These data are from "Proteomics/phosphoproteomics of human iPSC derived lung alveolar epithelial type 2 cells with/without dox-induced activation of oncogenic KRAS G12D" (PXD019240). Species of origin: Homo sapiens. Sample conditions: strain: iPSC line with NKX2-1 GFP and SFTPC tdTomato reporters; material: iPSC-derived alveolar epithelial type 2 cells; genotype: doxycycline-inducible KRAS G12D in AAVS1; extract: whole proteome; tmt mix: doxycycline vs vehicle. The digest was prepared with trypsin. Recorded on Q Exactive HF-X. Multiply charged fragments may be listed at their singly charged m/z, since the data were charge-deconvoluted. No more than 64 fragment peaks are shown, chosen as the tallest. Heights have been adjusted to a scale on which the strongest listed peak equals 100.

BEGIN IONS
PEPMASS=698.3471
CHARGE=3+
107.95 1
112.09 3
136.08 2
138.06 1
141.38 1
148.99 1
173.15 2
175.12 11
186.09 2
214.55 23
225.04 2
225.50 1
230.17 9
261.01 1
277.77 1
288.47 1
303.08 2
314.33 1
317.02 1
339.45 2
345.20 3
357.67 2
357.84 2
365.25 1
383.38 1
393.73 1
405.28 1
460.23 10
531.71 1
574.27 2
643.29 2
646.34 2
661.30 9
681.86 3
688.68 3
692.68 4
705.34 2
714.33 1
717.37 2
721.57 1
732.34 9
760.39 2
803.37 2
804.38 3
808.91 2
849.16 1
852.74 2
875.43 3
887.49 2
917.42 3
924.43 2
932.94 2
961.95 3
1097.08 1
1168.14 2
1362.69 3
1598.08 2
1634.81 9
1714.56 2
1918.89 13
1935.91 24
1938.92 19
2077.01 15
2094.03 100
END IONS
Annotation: 112.09 [imm R-NH3], 175.12 [y1], 230.17 [intact tag], 345.20 [b1], 460.23 [b2], 574.27 [b3], 643.29 [b4-H2O], 661.30 [b4], 692.68 [precursor-NH3 3+], 714.33 [b5-H2O], 732.34 [b5], 760.39 [y12 2+], 803.37 [b6], 887.49 [y5-NH3], 917.42 [b7]
Sequence: (+229.16)-DDNSAANNSANEK(+229.16)ER [99%]
Theoretical neutral mass: 2092.0187 Da; Mass error: +0.4 ppm; Explained intensity: 21%; Backbone bonds with an ion: 8 of 14; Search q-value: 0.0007; Protein's organism: Homo sapiens; Precursor neutral mass: 2092.019 Da; Order not fixed by the main ion series: N8-E14